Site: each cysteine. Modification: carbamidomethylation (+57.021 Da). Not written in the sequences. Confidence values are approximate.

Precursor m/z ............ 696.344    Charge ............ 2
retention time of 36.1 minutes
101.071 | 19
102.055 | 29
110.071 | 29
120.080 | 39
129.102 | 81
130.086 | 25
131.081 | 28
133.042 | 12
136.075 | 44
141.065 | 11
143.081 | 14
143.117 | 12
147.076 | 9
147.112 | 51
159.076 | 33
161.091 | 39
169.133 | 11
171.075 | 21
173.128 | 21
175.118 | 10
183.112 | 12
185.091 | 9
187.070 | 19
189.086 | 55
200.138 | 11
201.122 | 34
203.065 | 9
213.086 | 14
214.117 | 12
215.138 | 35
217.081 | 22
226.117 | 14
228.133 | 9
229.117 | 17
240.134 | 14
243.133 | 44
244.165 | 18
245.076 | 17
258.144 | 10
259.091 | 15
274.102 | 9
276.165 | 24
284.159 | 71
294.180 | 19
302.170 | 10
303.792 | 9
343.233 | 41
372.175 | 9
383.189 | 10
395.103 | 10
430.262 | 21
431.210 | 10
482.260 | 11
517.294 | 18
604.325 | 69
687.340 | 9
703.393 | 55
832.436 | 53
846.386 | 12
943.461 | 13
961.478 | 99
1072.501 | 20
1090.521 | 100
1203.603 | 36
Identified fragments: 102.055 immonium E; 129.102 y1-H2O; 130.086 y1-NH3; 147.112 y1; 161.091 a2; 171.075 b2-H2O; 173.128 SL-CO internal; 183.112 SL-H2O internal; 185.091 SP internal; 189.086 b2; 201.122 SL internal; 215.138 LE-CO internal; 229.117 EV internal; 243.133 LE internal; 259.091 EE internal; 284.159 b3-H2O; 302.170 b3; 343.233 y3; 372.175 LEE internal; 430.262 y4; 431.210 b4; 517.294 y5; 604.325 y6; 687.340 parent-H2O++; 703.393 y7; 832.436 y8; 943.461 y9-H2O; 961.478 y9; 1072.501 y10-H2O; 1090.521 y10; 1203.603 y11
Candidate: TSLEEEVSSSPVK
Match confidence: 99%
Next best: none found
Modified residues: none
Monoisotopic mass: 1390.6828 Da
Share of listed intensity explained: 67%
Backbone bonds with an ion: 10 of 12
Observed mass: 1390.673 Da
Termini: one end was not made by the enzyme

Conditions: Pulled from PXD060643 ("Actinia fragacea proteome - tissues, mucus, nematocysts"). The material is from Actinia fragacea. Sample conditions: extract: SDT buffer protein extract, trypsin digest. Digestion of the proteins employed trypsin. Acquisition: HCD on Q Exactive HF.